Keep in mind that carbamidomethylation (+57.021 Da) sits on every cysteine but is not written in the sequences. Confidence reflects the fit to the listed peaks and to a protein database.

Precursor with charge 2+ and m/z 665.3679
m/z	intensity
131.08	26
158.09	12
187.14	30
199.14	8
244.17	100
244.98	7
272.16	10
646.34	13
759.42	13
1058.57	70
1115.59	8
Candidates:
- SLAGMRGLVSNPK | 0.60
- another sequence or form | 0.40
Fragment assignments:
244.17  y2
1058.57  y10
272.16  b3

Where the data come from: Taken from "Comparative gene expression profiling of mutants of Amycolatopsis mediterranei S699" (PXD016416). The sample was taken from Amycolatopsis mediterranei S699. Conditions of this sample: material: cells. Cleavage enzyme: trypsin. Which instrument? Q Exactive.